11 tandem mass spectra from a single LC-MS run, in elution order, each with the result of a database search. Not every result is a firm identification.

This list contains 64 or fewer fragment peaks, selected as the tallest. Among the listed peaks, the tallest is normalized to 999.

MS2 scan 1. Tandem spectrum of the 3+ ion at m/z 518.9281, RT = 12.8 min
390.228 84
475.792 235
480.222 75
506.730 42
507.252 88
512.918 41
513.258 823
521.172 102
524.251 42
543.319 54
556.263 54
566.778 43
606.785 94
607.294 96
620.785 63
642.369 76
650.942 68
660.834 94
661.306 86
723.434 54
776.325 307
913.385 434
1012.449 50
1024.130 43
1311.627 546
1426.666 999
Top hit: none found

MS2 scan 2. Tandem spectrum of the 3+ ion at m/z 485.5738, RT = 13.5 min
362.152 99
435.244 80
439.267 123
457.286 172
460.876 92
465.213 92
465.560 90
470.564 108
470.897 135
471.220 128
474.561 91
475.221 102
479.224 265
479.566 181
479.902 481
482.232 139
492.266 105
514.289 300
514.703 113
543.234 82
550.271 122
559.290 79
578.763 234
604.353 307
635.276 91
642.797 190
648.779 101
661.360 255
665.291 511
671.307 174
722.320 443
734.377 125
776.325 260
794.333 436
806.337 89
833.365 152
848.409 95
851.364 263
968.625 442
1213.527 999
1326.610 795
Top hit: KLGASFED[Carbamidomethyl]DC[Carbamidomethyl]KK 55%; or KLGASFE[Carbamidomethyl]DDC[Carbamidomethyl]KK 20%
Assignments (first sequence):
362.152 99 ?
435.244 80 y3
439.267 123 b5-H2O
457.286 172 b5
460.876 92 ?
465.213 92 ?
465.560 90 ?
470.564 108 ?
470.897 135 ?
471.220 128 ?
474.561 91 ?
475.221 102 ?
479.224 265 ?
479.566 181 precursor-H2O 3+
479.902 481 precursor-NH3 3+
482.232 139 ?
492.266 105 ?
514.289 300 ?
514.703 113 ?
543.234 82 y8 2+
550.271 122 y4
559.290 79 ?
578.763 234 ?
604.353 307 b6
635.276 91 ?
642.797 190 ?
648.779 101 ?
661.360 255 ?
665.291 511 ?
671.307 174 ?
722.320 443 y5
734.377 125 ?
776.325 260 ?
794.333 436 ?
806.337 89 ?
833.365 152 ?
848.409 95 ?
851.364 263 y6
968.625 442 ?
1213.527 999 y10
1326.610 795 y11

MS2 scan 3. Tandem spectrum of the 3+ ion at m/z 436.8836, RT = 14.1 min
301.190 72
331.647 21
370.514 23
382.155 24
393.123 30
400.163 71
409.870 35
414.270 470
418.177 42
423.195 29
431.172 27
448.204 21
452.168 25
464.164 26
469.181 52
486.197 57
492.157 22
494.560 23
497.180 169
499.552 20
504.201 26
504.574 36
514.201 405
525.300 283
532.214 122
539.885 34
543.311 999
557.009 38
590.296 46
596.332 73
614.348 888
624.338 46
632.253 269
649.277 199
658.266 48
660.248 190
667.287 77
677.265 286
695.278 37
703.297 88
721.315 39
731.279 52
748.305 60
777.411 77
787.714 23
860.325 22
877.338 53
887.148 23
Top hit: EKC[Carbamidomethyl]NYAEIGPK 99%
Formula: C56H89N15O19S
Assignments:
301.190 72 ?
331.647 21 ?
370.514 23 ?
382.155 24 ?
393.123 30 ?
400.163 71 b3-H2O
409.870 35 ?
414.270 470 y4
418.177 42 b3
423.195 29 ?
431.172 27 ?
448.204 21 ?
452.168 25 ?
464.164 26 ?
469.181 52 ?
486.197 57 ?
492.157 22 ?
494.560 23 ?
497.180 169 ?
499.552 20 ?
504.201 26 ?
504.574 36 ?
514.201 405 b4-H2O
525.300 283 y5-H2O
532.214 122 b4
539.885 34 ?
543.311 999 y5
557.009 38 ?
590.296 46 y10 2+
596.332 73 ?
614.348 888 y6
624.338 46 ?
632.253 269 ?
649.277 199 ?
658.266 48 ?
660.248 190 ?
667.287 77 a5
677.265 286 b5-H2O
695.278 37 b5
703.297 88 ?
721.315 39 ?
731.279 52 ?
748.305 60 b6-H2O
777.411 77 y7
787.714 23 ?
860.325 22 ?
877.338 53 ?
887.148 23 ?

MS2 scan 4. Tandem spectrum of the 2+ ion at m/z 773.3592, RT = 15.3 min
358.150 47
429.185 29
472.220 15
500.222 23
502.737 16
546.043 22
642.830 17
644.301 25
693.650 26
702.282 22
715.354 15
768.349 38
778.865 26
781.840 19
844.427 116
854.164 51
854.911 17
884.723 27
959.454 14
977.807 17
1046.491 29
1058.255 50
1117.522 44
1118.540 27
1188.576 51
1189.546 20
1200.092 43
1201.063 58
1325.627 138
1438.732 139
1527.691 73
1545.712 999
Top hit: no confident match

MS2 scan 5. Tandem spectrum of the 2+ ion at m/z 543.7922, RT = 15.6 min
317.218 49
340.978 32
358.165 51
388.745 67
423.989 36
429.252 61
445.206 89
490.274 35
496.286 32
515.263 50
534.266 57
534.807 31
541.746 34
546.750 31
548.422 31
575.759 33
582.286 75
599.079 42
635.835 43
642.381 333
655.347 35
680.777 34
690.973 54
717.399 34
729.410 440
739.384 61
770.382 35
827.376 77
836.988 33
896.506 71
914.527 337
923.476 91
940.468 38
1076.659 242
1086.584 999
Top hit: GDGKSPLDGLK 99%
Formula: C46H79N13O17
Assignments:
317.218 49 y3
340.978 32 ?
358.165 51 ?
388.745 67 ?
423.989 36 ?
429.252 61 y8 2+
445.206 89 b5
490.274 35 ?
496.286 32 ?
515.263 50 ?
534.266 57 ?
534.807 31 ?
541.746 34 ?
546.750 31 ?
548.422 31 ?
575.759 33 ?
582.286 75 ?
599.079 42 ?
635.835 43 ?
642.381 333 y6
655.347 35 b7
680.777 34 ?
690.973 54 ?
717.399 34 ?
729.410 440 y7
739.384 61 ?
770.382 35 b8
827.376 77 b9
836.988 33 ?
896.506 71 y9-H2O
914.527 337 y9
923.476 91 ?
940.468 38 b10
1076.659 242 ?
1086.584 999 ?

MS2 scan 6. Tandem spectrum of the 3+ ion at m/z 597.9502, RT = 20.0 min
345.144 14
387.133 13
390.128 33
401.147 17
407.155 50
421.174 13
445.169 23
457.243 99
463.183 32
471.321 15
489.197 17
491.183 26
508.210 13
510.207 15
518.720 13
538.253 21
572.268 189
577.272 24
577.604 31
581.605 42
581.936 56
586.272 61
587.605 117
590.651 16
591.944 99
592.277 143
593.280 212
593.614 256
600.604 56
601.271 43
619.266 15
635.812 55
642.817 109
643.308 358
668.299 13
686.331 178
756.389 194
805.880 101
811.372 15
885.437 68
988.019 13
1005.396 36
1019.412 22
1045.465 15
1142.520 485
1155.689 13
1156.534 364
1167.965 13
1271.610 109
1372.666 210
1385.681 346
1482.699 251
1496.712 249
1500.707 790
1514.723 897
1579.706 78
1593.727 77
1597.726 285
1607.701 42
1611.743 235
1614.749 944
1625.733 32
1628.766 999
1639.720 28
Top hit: YNETK[Methyl]PC[Carbamidomethyl]ELADYFK 70%; or YNE[Methyl]TKPC[Carbamidomethyl]ELADYFK 15%
Assignments (first sequence):
345.144 14 ?
387.133 13 internal PC[Carbamidomethyl]E
390.128 33 b3-NH3
401.147 17 ?
407.155 50 b3
421.174 13 ?
445.169 23 ?
457.243 99 y3
463.183 32 ?
471.321 15 ?
489.197 17 ?
491.183 26 b4-NH3
508.210 13 b4
510.207 15 b8-NH3 2+
518.720 13 b8 2+
538.253 21 ?
572.268 189 y4
577.272 24 ?
577.604 31 ?
581.605 42 ?
581.936 56 ?
586.272 61 ?
587.605 117 ?
590.651 16 ?
591.944 99 precursor-H2O 3+
592.277 143 precursor-NH3 3+
593.280 212 ?
593.614 256 ?
600.604 56 ?
601.271 43 ?
619.266 15 ?
635.812 55 ?
642.817 109 y10 2+
643.308 358 y5
668.299 13 b11 2+
686.331 178 ?
756.389 194 y6
805.880 101 y13-H2O 2+
811.372 15 ?
885.437 68 y7
988.019 13 ?
1005.396 36 ?
1019.412 22 b8-NH3
1045.465 15 y8
1142.520 485 y9
1155.689 13 ?
1156.534 364 ?
1167.965 13 ?
1271.610 109 ?
1372.666 210 ?
1385.681 346 y11
1482.699 251 ?
1496.712 249 y12-H2O
1500.707 790 ?
1514.723 897 y12
1579.706 78 ?
1593.727 77 ?
1597.726 285 ?
1607.701 42 ?
1611.743 235 y13-NH3
1614.749 944 ?
1625.733 32 ?
1628.766 999 y13
1639.720 28 ?

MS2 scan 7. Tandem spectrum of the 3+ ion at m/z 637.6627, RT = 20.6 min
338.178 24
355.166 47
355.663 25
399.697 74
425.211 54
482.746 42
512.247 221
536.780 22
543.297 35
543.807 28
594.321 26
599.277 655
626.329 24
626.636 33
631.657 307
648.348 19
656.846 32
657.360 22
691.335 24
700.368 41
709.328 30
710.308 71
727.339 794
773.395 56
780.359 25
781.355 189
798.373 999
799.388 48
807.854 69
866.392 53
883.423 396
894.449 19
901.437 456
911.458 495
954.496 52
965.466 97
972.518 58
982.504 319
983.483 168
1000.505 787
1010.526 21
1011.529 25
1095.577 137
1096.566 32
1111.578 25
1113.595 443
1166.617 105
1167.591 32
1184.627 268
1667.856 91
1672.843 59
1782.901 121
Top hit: unknown

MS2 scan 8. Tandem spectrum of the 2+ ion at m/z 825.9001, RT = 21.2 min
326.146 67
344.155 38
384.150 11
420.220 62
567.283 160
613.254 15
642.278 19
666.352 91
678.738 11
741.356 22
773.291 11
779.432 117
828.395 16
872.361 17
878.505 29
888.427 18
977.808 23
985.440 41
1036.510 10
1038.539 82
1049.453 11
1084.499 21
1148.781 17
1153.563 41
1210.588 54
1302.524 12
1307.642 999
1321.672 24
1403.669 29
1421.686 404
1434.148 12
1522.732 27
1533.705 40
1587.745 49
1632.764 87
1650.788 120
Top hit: [Carbamidomethyl]-ATNPGDC[Carbamidomethyl]VLVFGSTR 85%
Formula: C69H111N21O24S
Assignments:
326.146 67 b3-H2O
344.155 38 b3
384.150 11 internal NPGD
420.220 62 y4
567.283 160 y5
613.254 15 b6
642.278 19 ?
666.352 91 y6
678.738 11 ?
741.356 22 ?
773.291 11 b7
779.432 117 y7
828.395 16 ?
872.361 17 b8
878.505 29 y8
888.427 18 ?
977.808 23 ?
985.440 41 b9
1036.510 10 ?
1038.539 82 y9
1049.453 11 ?
1084.499 21 b10
1148.781 17 ?
1153.563 41 y10
1210.588 54 y11
1302.524 12 ?
1307.642 999 y12
1321.672 24 ?
1403.669 29 y13-H2O
1421.686 404 y13
1434.148 12 ?
1522.732 27 y14
1533.705 40 ?
1587.745 49 ?
1632.764 87 ?
1650.788 120 precursor

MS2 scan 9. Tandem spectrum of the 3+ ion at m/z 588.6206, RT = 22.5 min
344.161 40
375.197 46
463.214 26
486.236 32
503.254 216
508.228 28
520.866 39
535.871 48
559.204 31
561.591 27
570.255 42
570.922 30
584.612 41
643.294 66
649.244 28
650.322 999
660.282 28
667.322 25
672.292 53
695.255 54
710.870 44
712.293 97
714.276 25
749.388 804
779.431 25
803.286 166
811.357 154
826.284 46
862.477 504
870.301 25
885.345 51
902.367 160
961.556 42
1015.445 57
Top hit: [Carbamidomethyl]-ATNPSDC[Carbamidomethyl]VLVFNDVR 35%
Assignments:
344.161 40 b3
375.197 46 y6 2+
463.214 26 ?
486.236 32 y4-NH3
503.254 216 y4
508.228 28 ?
520.866 39 ?
535.871 48 ?
559.204 31 ?
561.591 27 ?
570.255 42 ?
570.922 30 ?
584.612 41 ?
643.294 66 ?
649.244 28 ?
650.322 999 y5
660.282 28 ?
667.322 25 ?
672.292 53 ?
695.255 54 ?
710.870 44 ?
712.293 97 ?
714.276 25 ?
749.388 804 y6
779.431 25 ?
803.286 166 b7
811.357 154 ?
826.284 46 ?
862.477 504 y7
870.301 25 ?
885.345 51 b8-NH3
902.367 160 b8
961.556 42 y8
1015.445 57 b9

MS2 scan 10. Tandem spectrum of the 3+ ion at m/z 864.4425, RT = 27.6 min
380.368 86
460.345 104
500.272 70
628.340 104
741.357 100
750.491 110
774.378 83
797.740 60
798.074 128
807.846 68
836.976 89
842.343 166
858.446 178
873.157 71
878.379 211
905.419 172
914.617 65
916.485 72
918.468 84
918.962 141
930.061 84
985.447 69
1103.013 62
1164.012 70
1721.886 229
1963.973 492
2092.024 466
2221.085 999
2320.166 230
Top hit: LSAVEQQNFDEMIVDLEKQINK 90%
Formula: C112H183N29O39S
Assignments:
380.368 86 ?
460.345 104 ?
500.272 70 b5
628.340 104 b6
741.357 100 ?
750.491 110 ?
774.378 83 ?
797.740 60 y20 3+
798.074 128 y20 3+ isotope
807.846 68 ?
836.976 89 ?
842.343 166 ?
858.446 178 precursor-H2O 3+
873.157 71 ?
878.379 211 ?
905.419 172 ?
914.617 65 ?
916.485 72 ?
918.468 84 y15 2+
918.962 141 y15 2+ isotope
930.061 84 ?
985.447 69 ?
1103.013 62 ?
1164.012 70 ?
1721.886 229 y14
1963.973 492 y16
2092.024 466 y17
2221.085 999 y18
2320.166 230 y19

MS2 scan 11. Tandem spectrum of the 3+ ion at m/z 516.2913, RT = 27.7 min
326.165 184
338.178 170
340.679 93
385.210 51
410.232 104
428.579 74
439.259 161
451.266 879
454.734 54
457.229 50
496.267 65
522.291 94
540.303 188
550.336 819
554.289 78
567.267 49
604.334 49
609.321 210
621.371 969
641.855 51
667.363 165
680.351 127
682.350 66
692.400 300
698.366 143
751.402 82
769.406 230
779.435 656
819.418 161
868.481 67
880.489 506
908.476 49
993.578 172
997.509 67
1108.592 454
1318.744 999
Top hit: no peptide assigned

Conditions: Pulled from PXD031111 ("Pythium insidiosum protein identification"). The analysed material came from Pythium sp. PV So7. The digest was prepared with trypsin. Data acquired on Bruker Daltonics micrOTOF series.